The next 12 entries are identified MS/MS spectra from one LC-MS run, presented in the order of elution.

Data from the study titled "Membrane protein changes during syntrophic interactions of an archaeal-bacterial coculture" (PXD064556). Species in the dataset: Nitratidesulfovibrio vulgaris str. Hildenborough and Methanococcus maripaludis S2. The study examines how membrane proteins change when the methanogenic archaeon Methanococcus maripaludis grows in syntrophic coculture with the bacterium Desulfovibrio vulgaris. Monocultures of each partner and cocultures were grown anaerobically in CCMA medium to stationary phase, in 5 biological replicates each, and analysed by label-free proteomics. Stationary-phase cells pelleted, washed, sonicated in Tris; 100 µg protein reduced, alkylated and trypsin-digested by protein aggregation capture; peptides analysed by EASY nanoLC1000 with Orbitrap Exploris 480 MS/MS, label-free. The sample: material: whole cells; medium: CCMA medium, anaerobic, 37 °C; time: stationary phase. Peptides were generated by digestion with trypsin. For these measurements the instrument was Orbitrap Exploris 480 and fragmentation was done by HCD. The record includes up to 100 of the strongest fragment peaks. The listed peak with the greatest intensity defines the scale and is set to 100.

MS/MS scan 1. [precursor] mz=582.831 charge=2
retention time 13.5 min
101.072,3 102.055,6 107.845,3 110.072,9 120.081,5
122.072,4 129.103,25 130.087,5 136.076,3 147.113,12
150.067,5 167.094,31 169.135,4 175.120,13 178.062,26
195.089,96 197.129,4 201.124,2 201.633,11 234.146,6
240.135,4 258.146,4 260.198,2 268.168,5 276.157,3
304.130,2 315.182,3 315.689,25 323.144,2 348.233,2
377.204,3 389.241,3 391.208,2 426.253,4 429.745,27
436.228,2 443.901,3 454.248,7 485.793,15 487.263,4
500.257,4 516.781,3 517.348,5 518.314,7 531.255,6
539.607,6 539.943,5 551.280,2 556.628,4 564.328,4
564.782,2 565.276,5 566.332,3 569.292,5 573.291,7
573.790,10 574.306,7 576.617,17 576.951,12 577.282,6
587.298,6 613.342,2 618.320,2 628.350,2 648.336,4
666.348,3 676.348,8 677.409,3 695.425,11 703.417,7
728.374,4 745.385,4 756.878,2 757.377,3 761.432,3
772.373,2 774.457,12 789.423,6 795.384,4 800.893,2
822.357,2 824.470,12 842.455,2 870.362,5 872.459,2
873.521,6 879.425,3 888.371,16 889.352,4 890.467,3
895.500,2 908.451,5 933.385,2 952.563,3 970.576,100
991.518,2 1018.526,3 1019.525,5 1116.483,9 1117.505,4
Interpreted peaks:
ion	m/z
y1 +K	147.113
y2 +E	276.157
y3 +L	389.241
y5 +WK	703.417
y6 +A	774.457
y7 +V	873.521
y8 +P	970.576
y8++	485.793
b2 +GH	195.089
b4 +PV	391.208
y1-H2O	129.103
y1-NH3	130.087
y2-H2O	258.146
y8-H2O	952.563
a2	167.094
internal-PV-CO	169.135
internal-PV	197.129
internal-PVA	268.168
internal-WK	315.182
internal-PVAW	454.248
internal-PVAWKL	695.425
Imm-E	102.055
Imm-H	110.072
Potential peptides:
* GHPVAWKLEK (almost certain)

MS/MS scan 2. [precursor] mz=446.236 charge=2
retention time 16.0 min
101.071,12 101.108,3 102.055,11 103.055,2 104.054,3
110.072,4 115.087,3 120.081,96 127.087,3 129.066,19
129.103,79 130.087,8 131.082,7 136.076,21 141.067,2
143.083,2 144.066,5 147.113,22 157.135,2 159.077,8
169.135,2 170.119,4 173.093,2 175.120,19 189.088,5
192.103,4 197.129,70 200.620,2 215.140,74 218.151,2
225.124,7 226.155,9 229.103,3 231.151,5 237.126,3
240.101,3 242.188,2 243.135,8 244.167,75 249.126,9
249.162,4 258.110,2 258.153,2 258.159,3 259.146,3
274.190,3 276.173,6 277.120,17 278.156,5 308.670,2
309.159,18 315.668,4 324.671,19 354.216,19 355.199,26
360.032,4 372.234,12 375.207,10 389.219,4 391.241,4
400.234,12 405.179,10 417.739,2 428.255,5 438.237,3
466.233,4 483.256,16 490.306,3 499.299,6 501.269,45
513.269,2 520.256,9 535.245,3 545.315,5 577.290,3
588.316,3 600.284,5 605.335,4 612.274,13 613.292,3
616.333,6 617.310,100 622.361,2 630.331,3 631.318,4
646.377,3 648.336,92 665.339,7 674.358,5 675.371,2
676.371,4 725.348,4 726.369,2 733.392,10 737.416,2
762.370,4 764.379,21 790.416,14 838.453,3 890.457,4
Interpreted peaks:
ion	m/z
y1 +K	147.113
y2 +M	278.156
y3 +L	391.241
y4 +V	490.306
y5 +D	605.335
y6 +A	676.371
y7 +G	733.392
y8 +G	790.416
b2 +TG	159.077
y1-H2O	129.103
y1-NH3	130.087
y5-NH3	588.316
b2-H2O	141.067
a2	131.082
Imm-K	101.108
Imm-M	104.054
Potential peptides:
* TGGADVLMK (highly likely)

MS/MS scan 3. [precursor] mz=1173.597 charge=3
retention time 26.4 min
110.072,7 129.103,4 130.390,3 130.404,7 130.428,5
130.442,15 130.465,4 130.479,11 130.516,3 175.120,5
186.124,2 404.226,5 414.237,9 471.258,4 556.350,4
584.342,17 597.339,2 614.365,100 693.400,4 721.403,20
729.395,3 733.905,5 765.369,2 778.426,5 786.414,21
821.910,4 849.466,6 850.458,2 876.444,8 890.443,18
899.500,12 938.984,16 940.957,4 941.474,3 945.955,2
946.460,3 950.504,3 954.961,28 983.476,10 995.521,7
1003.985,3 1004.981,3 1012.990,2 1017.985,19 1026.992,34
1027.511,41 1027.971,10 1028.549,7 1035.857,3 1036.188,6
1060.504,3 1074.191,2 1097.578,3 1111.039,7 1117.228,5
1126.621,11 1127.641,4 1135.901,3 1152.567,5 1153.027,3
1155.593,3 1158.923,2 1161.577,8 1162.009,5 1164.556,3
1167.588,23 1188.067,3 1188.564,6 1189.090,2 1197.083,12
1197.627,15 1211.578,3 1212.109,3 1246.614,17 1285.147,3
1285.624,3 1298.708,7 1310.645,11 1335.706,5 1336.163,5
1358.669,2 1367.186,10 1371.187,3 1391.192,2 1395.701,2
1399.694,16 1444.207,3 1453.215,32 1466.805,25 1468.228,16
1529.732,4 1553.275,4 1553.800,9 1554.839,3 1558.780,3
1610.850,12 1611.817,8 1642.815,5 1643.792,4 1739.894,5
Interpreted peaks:
ion	m/z
y1 +R	175.120
y3 +TQ	404.226
y5 +PI	614.365
y6 +D	729.395
y7 +G	786.414
y8 +I	899.500
y10 +VQ	1126.621
y12 +TA	1298.708
y14 +PA	1466.805
y14++	733.905
y16 +GS	1610.850
y17 +E	1739.894
y18++ +H	938.984
y19++ +L	995.521
y24++	1285.147
y26++ +AT	1371.187
y27++ +G	1399.694
y28++ +H	1468.228
y30++ +GI	1553.275
y31+++ +D	1074.191
y33+++ +GK	1135.901
b4	414.237
b5 +G	471.258
b6 +I	584.342
b7 +H	721.403
b8 +G	778.426
b9 +A	849.466
b10 +T	950.504
b11 +F	1097.578
b15	1529.732
b15++	765.369
b16 +L	1642.815
b16++	821.910
b17++ +H	890.443
b18++ +E	954.961
b19++ +G	983.476
b20++ +S	1026.992
b22++ +PA	1111.039
b24++ +TA	1197.083
b25++ +V	1246.614
b26++ +Q	1310.645
b27++ +I	1367.186
b28++ +G	1395.701
b29++ +D	1453.215
y5-NH3	597.339
y27-NH3++	1391.192
b18-H2O++	945.955
b18-NH3++	946.460
b20-H2O++	1017.985
b23-H2O++	1152.567
b24-H2O++	1188.067
b24-NH3++	1188.564
b27-NH3++	1358.669
b29-H2O++	1444.207
a6	556.350
prec-H2O+++	1167.588
internal-GK	186.124
Imm-H	110.072
Potential peptides:
* IGKDGIHGATFSSEELHEGSPATAVQIGDPITQR (almost certain)

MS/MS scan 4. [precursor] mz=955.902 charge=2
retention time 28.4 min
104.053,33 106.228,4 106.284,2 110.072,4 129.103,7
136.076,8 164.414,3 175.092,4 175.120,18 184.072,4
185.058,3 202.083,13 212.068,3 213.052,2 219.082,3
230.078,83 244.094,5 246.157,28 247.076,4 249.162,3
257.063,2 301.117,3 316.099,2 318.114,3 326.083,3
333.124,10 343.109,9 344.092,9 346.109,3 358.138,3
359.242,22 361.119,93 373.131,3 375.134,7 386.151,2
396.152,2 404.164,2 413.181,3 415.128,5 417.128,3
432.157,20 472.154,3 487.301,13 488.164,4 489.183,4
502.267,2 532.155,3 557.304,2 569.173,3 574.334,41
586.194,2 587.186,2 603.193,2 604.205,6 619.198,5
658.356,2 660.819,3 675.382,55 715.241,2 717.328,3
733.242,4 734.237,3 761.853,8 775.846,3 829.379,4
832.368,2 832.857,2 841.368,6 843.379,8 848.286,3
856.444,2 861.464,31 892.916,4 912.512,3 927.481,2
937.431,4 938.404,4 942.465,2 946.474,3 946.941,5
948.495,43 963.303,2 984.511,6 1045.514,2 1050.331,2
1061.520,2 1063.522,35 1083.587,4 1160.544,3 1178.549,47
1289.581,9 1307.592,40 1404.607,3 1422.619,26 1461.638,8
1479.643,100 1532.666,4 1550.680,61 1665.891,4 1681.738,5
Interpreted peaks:
ion	m/z
y1 +R	175.120
y2 +A	246.157
y3 +L	359.242
y4 +Q	487.301
y5 +S	574.334
y6 +T	675.382
y7 +W	861.464
y8 +S	948.495
y9 +D	1063.522
y10 +D	1178.549
y11 +E	1307.592
y12 +D	1422.619
y13 +G	1479.643
y14 +A	1550.680
y14++	775.846
y15++ +M	841.368
b2 +ND	230.078
b3 +M	361.119
b4 +A	432.157
b5 +G	489.183
b6 +D	604.205
b7 +E	733.242
b9 +DD	963.303
b10 +S	1050.331
y5-NH3	557.304
y6-NH3	658.356
y9-H2O	1045.514
y10-H2O	1160.544
y11-H2O	1289.581
y12-H2O	1404.607
y13-H2O	1461.638
y14-H2O	1532.666
y15-NH3++	832.857
b2-H2O	212.068
b2-NH3	213.052
b3-H2O	343.109
b3-NH3	344.092
b4-NH3	415.128
b5-NH3	472.154
b6-H2O	586.194
b7-H2O	715.241
a2	202.083
a3	333.124
a4	404.164
internal-DM-CO	219.082
internal-AGD	244.094
internal-DM	247.076
internal-DMA	318.114
internal-DMAG	375.134
internal-GDED	417.128
Imm-M	104.053
Potential peptides:
* NDMAGDEDDSWTSQLAR (almost certain)

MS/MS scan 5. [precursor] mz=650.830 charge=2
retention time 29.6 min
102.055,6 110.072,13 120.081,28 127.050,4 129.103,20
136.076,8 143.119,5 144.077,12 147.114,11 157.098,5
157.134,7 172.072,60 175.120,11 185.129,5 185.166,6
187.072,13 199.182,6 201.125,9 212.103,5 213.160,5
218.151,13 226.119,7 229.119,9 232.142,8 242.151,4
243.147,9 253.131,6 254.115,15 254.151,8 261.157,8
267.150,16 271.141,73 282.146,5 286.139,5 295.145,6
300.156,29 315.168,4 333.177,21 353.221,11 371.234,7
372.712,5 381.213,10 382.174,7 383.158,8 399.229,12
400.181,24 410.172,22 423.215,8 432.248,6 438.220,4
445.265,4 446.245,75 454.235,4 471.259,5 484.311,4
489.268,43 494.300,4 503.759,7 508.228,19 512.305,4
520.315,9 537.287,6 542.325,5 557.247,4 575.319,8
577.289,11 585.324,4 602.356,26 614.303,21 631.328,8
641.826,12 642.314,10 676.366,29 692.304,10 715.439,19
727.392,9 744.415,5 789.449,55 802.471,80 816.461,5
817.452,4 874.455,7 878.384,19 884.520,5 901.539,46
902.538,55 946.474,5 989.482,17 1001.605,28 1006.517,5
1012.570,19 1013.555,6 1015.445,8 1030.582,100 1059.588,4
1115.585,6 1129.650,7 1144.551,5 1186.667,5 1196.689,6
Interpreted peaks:
ion	m/z
y1 +R	175.120
y2 +G	232.142
y4 +RG	445.265
y6 +GE	631.328
y7 +I	744.415
y7++	372.712
y8++ +F	446.245
y9 +D	1006.517
y9++	503.759
y10++ +F	577.289
b2 +FF	295.145
b3 +D	410.172
b4 +F	557.247
y6-NH3	614.303
y7-NH3	727.392
y8-NH3	874.455
y9-NH3	989.482
a2	267.150
a3	382.174
prec-H2O++	641.826
prec-NH3++	642.314
internal-IGE-H2O	282.146
internal-IGE	300.156
Imm-E	102.055
Imm-F	120.081
Potential peptides:
* FFDFIGERGGR (almost certain)
Another precursor seems to contribute: NGVEVSLLGVDAK, 2+, precursor 650.86. Ions: y1 147.114, b2 172.072, y2 218.151, b3 271.141, y3 333.177, b4 400.181, y4 432.248, y5 489.268, y6 602.356, y7 715.439, y8 802.471, y9 901.539, y10 1030.582, y11 1129.650, y12 1186.667

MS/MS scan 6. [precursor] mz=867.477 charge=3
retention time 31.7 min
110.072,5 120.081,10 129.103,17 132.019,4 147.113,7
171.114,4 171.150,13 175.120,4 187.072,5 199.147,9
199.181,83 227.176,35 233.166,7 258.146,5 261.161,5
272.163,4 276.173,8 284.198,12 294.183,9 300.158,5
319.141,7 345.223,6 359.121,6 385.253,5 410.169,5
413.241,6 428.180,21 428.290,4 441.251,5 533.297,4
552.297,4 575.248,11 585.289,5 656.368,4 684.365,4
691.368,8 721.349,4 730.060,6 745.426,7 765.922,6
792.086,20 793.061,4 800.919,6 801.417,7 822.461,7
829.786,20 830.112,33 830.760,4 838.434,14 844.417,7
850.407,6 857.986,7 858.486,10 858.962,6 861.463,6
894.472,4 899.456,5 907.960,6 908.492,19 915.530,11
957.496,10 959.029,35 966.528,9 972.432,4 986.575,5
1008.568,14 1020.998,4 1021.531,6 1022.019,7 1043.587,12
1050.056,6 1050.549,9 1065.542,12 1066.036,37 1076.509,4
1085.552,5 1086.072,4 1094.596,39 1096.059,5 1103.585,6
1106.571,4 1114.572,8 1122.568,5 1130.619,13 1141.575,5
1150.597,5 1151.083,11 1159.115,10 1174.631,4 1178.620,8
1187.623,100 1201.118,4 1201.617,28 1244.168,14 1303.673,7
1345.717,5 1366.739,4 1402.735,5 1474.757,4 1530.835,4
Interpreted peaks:
ion	m/z
y1 +K	147.113
y5	533.297
y7 +SA	691.368
y8 +F	838.434
y9 +K	966.528
y10 +H	1103.585
y10++	552.297
y11 +A	1174.631
y12 +E	1303.673
y13 +V	1402.735
y14 +K	1530.835
y14++	765.922
y15++ +I	822.461
y16++ +A	857.986
y17++ +T	908.492
y18++ +T	959.029
y19++ +V	1008.568
y21++ +GD	1094.596
y22++ +E	1159.115
y23++ +G	1187.623
y23+++	792.086
y24++ +L	1244.168
b2 +IL	227.176
b3 +G	284.198
b4 +E	413.241
b6 +GD	585.289
b7 +V	684.365
b10 +TTA	957.496
y1-H2O	129.103
y2-H2O	258.146
y21-NH3++	1086.072
y22-NH3++	1150.597
y23-H2O++	1178.620
a2	199.181
a7	656.368
prec-H2O+++	861.463
internal-LG	171.114
internal-GE	187.072
internal-KF	276.173
internal-LGE	300.158
internal-GEGD	359.121
Imm-H	110.072
Imm-F	120.081
y16++ iso1	858.486
Potential peptides:
* ILGEGDVTTAIKVEAHKFSASAVEK (almost certain)
Another precursor seems to contribute: LFEGSASGAGLTVEGALR, 2+, precursor 867.95. Ions: y1 175.120, b2 261.161, y7 745.426, y9 915.530, y11 1043.587, y12 1130.619, y15 1345.717, y16 1474.757

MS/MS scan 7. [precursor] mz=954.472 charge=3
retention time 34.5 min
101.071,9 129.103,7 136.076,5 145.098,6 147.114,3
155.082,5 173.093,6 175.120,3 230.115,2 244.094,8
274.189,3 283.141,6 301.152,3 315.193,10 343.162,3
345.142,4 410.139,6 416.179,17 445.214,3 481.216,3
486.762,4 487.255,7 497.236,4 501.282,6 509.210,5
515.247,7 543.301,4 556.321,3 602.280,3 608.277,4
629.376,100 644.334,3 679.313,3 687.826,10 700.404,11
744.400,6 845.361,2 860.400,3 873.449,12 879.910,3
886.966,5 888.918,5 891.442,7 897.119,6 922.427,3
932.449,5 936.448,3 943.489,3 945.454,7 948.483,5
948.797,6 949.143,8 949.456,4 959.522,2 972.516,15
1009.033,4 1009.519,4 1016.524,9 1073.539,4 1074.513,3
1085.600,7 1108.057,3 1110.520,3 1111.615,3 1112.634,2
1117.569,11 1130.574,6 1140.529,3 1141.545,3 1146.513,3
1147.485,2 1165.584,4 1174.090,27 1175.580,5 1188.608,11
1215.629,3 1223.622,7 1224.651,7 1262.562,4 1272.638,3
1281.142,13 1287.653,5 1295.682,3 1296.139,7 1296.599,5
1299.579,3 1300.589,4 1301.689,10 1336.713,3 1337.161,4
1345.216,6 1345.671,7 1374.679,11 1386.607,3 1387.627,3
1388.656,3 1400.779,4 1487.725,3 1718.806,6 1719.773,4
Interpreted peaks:
ion	m/z
y1 +K	147.114
y6	629.376
y6++	315.193
y7 +D	744.400
y8 +E	873.449
y9 +V	972.516
y9++	486.762
y10 +I	1085.600
y10++	543.301
y12 +SD	1287.653
y12++	644.334
y13 +S	1374.679
y16++ +REI	886.966
y18++ +MI	1009.033
y19++ +E	1073.539
y20++ +N	1130.574
y21++ +S	1174.090
y22++ +V	1223.622
y23++ +D	1281.142
b2 +AT	173.093
b3 +Q	301.152
b4 +D	416.179
b5 +V	515.247
b6 +S	602.280
b8 +NE	845.361
b12++	687.826
b13 +I	1487.725
b16++ +SSD	888.918
b17++ +I	945.454
y1-H2O	129.103
y21-NH3++	1165.584
y23-NH3++	1272.638
b2-H2O	155.082
b3-H2O	283.141
b5-H2O	497.236
b12-NH3++	679.313
b16-H2O++	879.910
b17-H2O++	936.448
a2	145.098
a5	487.255
prec-H2O+++	948.483
prec-NH3+++	948.797
internal-TQ	230.115
internal-QD	244.094
internal-QDV	343.162
internal-TQD	345.142
Imm-Q	101.071
Potential peptides:
* ATQDVSNEMIREISSDIVEDPRTGAK (almost certain)
Another precursor seems to contribute: YDMVVLATGMQPSLAGQK, 2+, precursor 954.98. Ions: b3 410.139, b4 509.210, b5 608.277, y7 700.404, y10 1016.524, y11 1117.569, y12 1188.608, y13 1301.689

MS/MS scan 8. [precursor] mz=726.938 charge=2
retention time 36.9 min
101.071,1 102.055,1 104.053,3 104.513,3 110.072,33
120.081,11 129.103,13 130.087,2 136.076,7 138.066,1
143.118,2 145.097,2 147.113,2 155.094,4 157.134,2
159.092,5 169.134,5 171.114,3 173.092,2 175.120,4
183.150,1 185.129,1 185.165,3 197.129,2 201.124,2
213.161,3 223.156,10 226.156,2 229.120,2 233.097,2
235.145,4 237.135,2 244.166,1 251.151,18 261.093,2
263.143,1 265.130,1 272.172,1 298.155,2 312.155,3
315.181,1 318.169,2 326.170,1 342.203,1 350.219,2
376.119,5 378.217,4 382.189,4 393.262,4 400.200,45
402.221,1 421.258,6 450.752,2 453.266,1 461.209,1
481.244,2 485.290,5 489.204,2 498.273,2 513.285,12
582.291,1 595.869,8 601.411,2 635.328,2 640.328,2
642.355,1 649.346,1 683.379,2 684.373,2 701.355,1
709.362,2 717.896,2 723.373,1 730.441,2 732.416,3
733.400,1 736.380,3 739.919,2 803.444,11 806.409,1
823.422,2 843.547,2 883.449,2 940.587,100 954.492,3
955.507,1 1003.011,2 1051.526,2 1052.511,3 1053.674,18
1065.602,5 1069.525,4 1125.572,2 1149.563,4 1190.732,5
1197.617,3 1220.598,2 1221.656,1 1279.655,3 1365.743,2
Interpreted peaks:
ion	m/z
y1 +R	175.120
y5	601.411
y8 +PLE	940.587
y9 +L	1053.674
y10 +H	1190.732
y10++	595.869
b2 +YV	263.143
b3 +H	400.200
b4 +L	513.285
b3-H2O	382.189
a2	235.145
a4	485.290
internal-LV-CO	185.165
internal-VT	201.124
internal-LV	213.161
internal-HL-CO	223.156
internal-VH	237.135
internal-HL	251.151
internal-ELV	342.203
internal-VHL	350.219
Imm-E	102.055
Imm-H	110.072
Imm-Y	136.076
Potential peptides:
* YVHLPLELVTLR (almost certain)

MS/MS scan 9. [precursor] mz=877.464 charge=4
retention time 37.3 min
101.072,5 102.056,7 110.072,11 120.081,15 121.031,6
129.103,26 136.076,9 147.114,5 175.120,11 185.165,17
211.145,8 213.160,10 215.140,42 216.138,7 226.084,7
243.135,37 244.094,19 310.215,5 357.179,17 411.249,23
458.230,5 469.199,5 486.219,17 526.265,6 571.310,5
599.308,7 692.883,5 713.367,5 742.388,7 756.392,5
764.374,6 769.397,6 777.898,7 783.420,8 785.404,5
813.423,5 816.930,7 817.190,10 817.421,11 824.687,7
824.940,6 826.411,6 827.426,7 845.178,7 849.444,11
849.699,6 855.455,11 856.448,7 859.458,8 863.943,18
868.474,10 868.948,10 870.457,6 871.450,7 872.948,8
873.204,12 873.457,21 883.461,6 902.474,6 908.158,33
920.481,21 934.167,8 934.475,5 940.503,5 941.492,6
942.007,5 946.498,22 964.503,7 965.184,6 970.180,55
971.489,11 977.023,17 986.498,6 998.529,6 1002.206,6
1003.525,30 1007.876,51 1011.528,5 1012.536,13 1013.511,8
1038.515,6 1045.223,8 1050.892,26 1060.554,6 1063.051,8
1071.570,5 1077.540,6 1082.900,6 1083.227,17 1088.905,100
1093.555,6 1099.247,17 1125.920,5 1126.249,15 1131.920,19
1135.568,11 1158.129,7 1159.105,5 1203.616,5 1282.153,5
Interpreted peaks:
ion	m/z
y1 +R	175.120
y3 +HV	411.249
y7	783.420
y12++	756.392
y14++ +SQ	863.943
y15++ +L	920.481
y16++ +L	977.023
y17++ +A	1012.536
y18++ +T	1063.051
y22+++	870.457
y23+++ +L	908.158
y24+++ +D	946.498
y25+++ +A	970.180
y26+++ +L	1007.876
y27+++ +E	1050.892
y28+++ +N	1088.905
y28++++	816.930
y29+++ +E	1131.920
b2 +LE	243.135
b3 +N	357.179
b4 +E	486.219
b5 +L	599.308
b13++	742.388
b14++ +A	777.898
b18++	998.529
y17-H2O++	1003.525
b4-NH3	469.199
b14-NH3++	769.397
a2	215.140
a4	458.230
a5	571.310
prec-H2O++++	872.948
prec-NH3++++	873.204
internal-EN-H2O	226.084
internal-EN	244.094
Imm-Q	101.072
Imm-E	102.056
Imm-H	110.072
prec-NH3++++ iso1	873.457
Potential peptides:
* LENELADLRAEQTALLSQWEREKGSIDHVR (almost certain)

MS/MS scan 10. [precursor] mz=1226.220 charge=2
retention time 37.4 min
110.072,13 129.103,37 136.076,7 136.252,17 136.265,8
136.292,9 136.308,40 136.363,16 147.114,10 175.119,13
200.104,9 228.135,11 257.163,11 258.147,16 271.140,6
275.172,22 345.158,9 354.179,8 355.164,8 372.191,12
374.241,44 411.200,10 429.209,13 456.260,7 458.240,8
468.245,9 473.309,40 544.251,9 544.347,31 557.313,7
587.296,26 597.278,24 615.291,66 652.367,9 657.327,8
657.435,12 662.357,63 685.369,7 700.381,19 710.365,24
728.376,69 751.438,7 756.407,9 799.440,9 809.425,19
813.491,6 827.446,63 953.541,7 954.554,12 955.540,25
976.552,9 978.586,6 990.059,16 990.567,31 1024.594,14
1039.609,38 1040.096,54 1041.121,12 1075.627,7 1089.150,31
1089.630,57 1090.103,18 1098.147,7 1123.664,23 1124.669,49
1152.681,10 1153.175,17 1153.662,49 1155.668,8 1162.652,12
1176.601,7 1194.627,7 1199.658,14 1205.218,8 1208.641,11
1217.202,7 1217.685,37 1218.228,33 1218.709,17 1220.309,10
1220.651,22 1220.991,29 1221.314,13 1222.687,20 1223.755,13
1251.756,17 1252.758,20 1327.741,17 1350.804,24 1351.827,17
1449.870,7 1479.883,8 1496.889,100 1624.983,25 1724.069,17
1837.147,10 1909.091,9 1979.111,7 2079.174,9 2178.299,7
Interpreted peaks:
ion	m/z
y1 +K	147.114
y2 +Q	275.172
y3 +V	374.241
y4 +V	473.309
y5 +A	544.347
y6 +L	657.435
y10	1124.669
y11 +K	1252.758
y13 +PF	1496.889
y14 +K	1624.983
y15 +V	1724.069
y16 +I	1837.147
b3 +AAG	200.104
b4 +A	271.140
b5 +T	372.191
b6 +G	429.209
b7 +W	615.291
b8 +I	728.376
b9 +V	827.446
b10 +K	955.540
b12 +PF	1199.658
b13 +K	1327.741
b18++	954.554
b19 +A	1979.111
b19++	990.059
b20++ +V	1039.609
b22++ +VQ	1153.175
y1-H2O	129.103
y2-H2O	257.163
y2-NH3	258.147
y13-NH3	1479.883
b5-H2O	354.179
b6-H2O	411.200
b7-H2O	597.278
b8-H2O	710.365
b9-H2O	809.425
a7	587.296
a8	700.381
prec-H2O++	1217.202
prec-NH3++	1217.685
internal-VQ	228.135
internal-TGW	345.158
internal-PEQ	355.164
internal-GWIV	456.260
internal-TGWI	458.240
internal-PEQL	468.245
internal-PEQLLA	652.367
b19++ iso1	990.567
Potential peptides:
* AAGATGWIVKPFKPEQLLAVVQK (almost certain)

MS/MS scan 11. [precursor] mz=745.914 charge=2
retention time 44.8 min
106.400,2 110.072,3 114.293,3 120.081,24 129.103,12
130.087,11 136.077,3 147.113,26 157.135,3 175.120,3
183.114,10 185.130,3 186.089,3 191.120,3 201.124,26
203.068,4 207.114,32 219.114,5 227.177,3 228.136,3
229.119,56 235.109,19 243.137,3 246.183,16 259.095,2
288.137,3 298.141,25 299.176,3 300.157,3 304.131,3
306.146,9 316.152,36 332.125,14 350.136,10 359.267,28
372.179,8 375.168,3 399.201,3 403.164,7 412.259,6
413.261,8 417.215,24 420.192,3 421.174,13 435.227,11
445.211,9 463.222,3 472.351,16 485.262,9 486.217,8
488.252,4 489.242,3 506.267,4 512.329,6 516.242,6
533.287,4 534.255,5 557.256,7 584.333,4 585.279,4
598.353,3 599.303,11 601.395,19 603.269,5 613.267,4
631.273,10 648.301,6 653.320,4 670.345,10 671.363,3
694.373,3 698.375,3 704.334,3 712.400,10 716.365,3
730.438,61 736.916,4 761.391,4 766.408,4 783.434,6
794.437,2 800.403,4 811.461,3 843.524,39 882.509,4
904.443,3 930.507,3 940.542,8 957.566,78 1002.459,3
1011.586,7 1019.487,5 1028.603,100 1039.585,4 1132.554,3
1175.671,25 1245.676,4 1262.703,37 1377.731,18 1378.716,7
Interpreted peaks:
ion	m/z
y1 +K	147.113
y2 +V	246.183
y3 +L	359.267
y4 +I	472.351
y5 +E	601.395
y6 +E	730.438
y7 +L	843.524
y8 +N	957.566
y9 +A	1028.603
y10 +F	1175.671
y11 +S	1262.703
y12 +D	1377.731
b2 +LD	229.119
b3 +S	316.152
b4 +F	463.222
b5 +A	534.255
b6 +N	648.301
b7 +L	761.391
b10 +EEI	1132.554
y1-H2O	129.103
y1-NH3	130.087
y7-H2O++	413.261
y8-NH3	940.542
y11-NH3	1245.676
b3-H2O	298.141
b4-H2O	445.211
b5-H2O	516.242
b6-NH3	631.273
a2	201.124
a4	435.227
a5	506.267
internal-AN	186.089
internal-FA-CO	191.120
internal-DS	203.068
internal-SF-CO	207.114
internal-FA	219.114
internal-IL	227.177
internal-NL	228.136
internal-SF	235.109
internal-LE	243.137
internal-EE	259.095
internal-SFA-H2O	288.137
internal-SFA	306.146
internal-DSF-H2O	332.125
internal-DSF	350.136
internal-LEE	372.179
internal-SFAN	420.192
internal-DSFA	421.174
internal-LEEI	485.262
Imm-F	120.081
Potential peptides:
* LDSFANLEEILVK (almost certain)

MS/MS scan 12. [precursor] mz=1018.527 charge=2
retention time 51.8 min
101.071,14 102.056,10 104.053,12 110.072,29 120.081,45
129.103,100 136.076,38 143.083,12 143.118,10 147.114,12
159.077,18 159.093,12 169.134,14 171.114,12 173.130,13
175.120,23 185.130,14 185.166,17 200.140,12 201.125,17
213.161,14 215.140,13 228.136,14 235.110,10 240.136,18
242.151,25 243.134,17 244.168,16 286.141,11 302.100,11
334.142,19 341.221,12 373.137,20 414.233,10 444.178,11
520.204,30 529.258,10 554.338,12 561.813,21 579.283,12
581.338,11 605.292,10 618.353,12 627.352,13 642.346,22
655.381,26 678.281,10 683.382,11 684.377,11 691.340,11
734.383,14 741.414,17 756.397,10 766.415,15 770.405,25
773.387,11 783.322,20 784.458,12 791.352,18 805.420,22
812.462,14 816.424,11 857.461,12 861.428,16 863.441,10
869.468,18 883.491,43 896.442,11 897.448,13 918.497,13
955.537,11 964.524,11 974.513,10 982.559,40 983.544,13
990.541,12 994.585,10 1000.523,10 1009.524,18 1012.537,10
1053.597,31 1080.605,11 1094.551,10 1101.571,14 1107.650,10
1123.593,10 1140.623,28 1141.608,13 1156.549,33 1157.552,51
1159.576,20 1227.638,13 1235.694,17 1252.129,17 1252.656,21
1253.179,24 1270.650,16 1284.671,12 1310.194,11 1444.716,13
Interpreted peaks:
ion	m/z
y8	783.322
b2 +IQ	242.151
b6	655.381
b7 +D	770.405
b8 +I	883.491
b9 +V	982.559
b10 +A	1053.597
b11 +S	1140.623
b12++ +I	627.352
b11-NH3	1123.593
b11-H2O++	561.813
b12-H2O	1235.694
b12-H2O++	618.353
prec-H2O++	1009.524
internal-DAV	286.141
internal-DAD	302.100
internal-FAD	334.142
internal-ADAD	373.137
internal-KDAV	414.233
Imm-Q	101.071
Imm-F	120.081
Potential peptides:
* IQKDAVDIVASIFADADASS (highly likely)